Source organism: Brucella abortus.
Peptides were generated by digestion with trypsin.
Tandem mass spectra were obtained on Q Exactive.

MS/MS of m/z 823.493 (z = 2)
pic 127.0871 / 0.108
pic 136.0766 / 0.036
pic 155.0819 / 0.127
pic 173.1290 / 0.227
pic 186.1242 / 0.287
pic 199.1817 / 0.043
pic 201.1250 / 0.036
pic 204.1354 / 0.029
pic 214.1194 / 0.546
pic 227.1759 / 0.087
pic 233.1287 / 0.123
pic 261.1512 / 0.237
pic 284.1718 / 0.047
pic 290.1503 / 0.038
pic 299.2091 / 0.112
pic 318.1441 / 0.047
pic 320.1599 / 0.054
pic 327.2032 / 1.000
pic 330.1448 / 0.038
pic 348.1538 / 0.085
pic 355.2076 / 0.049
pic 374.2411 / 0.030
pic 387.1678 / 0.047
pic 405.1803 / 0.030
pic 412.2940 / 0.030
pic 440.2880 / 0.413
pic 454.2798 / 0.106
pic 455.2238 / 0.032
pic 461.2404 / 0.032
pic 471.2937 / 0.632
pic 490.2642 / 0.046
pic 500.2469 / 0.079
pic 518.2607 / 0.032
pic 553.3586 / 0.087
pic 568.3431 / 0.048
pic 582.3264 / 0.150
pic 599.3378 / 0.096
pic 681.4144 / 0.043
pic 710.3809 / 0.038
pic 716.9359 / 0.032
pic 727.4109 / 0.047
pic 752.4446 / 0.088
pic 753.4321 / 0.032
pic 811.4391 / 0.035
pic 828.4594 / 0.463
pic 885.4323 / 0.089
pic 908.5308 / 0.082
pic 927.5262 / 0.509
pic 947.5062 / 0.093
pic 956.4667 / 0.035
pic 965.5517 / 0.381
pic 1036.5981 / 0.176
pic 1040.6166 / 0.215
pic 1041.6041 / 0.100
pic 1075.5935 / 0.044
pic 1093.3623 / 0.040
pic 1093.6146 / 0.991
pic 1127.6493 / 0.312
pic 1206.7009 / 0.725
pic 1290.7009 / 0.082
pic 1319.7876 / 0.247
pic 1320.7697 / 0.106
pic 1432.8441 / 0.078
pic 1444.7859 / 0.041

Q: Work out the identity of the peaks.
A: 284.1718 = y2+, 355.2076 = y3+, 454.2798 = y4+, 681.4144 = y6+, 752.4446 = y7+, 908.5308 = y9+, 965.5517 = y10+, 1036.5981 = y11+, 1206.7009 = y13+, 1319.7876 = y14+, 1432.8441 = y15+, 716.9359 = y15++, 214.1194 = b2+, 327.2032 = b3+, 440.2880 = b4+, 186.1242 = a2+, 299.2091 = a3+, 412.2940 = a4+, 199.1817 = internal LI-CO, 227.1759 = internal LI

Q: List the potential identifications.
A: NVLIIGAGGVAQVVAHK
Match probability: 99%
Further peaks fit a co-eluting peptide: SIGPYSLVTQQPLGGK (2+), giving 201.1250 = b2+, 204.1354 = y2+, 374.2411 = y4+, 471.2937 = y5+, 518.2607 = b5+, 727.4109 = y7+, 828.4594 = y8+, 927.5262 = y9+, 1040.6166 = y10+, 1127.6493 = y11+, 1290.7009 = y12+, 1444.7859 = y14+